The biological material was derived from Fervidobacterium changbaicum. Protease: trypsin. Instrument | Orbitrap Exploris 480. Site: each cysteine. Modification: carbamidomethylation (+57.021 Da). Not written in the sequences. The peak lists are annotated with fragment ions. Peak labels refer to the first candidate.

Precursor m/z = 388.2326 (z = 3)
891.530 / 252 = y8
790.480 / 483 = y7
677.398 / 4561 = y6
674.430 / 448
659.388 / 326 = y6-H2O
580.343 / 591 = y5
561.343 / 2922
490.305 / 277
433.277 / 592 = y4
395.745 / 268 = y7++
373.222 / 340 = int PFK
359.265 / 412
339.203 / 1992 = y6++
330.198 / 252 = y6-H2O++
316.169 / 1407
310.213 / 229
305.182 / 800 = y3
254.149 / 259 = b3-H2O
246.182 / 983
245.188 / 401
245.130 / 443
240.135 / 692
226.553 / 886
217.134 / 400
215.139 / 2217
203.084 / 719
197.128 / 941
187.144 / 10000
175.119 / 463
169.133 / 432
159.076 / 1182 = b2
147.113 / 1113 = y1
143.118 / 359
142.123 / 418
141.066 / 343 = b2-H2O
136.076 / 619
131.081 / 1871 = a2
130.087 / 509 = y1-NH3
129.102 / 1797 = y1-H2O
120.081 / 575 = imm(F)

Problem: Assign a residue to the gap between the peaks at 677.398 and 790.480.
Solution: Peak-to-peak difference 113.082; matches leucine or isoleucine (L/I), residue mass 113.084.

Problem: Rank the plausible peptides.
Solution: GTLTIPFKGTK 0.99
Further peaks fit a co-eluting peptide: TLAMIVK, charge 2, m/z 388.24; its peaks: b2 215.14, y2 246.18, y3 359.27, y4 490.31, y5 561.34, y6 674.43